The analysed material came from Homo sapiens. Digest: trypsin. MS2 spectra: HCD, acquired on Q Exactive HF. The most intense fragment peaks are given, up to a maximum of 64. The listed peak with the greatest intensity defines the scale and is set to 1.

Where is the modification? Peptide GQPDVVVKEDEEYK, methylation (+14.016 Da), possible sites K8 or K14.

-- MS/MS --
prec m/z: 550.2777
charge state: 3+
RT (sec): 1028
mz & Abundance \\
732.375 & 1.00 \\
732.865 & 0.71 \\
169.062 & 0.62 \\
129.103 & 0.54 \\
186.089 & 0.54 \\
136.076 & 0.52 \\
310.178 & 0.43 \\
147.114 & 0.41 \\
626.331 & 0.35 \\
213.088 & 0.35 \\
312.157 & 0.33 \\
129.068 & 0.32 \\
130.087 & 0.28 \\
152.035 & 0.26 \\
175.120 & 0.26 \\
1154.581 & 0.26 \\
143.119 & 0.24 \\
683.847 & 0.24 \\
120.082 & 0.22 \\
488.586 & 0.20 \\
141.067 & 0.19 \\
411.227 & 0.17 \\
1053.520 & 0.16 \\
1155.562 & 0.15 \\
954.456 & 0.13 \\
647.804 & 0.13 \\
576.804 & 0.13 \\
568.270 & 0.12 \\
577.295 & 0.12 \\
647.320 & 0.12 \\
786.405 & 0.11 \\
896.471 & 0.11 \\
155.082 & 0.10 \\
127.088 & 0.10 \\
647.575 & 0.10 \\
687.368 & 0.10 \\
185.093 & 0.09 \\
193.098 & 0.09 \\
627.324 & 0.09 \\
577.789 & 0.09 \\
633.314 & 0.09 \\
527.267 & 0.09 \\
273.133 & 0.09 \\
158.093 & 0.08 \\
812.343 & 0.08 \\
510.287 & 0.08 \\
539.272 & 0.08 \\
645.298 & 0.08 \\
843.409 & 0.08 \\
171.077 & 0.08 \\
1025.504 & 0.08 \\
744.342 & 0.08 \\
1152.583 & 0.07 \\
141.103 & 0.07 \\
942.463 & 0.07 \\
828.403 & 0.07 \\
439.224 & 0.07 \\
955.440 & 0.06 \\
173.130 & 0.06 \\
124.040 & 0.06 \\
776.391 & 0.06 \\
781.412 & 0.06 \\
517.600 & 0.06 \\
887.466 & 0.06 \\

The peptide is GQPDVVVK[+14.0157]EDEEYK, with the modification on K8. The signal assigned to y1 at 147.114, y2 at 310.178 and y6 at 812.343 is compatible with K8 and not with K14.

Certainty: highly likely, 85%
Fragment matches: 129.103 [y1-H2O], 130.087 [y1-NH3], 136.076 [Y immonium], 147.114 [y1], 158.093 [a2], 169.062 [b2-NH3], 185.093 [internal PD-CO], 186.089 [b2], 213.088 [internal PD], 310.178 [y2], 312.157 [internal PDV], 411.227 [internal PDVV], 439.224 [y3], 488.586 [y12^3], 527.267 [y8^2], 568.270 [y4], 576.804 [y9^2], 626.331 [y10^2], 683.847 [y11^2], 732.375 [y12^2], 812.343 [y6], 954.456 [y7], 1053.520 [y8], 1152.583 [y9]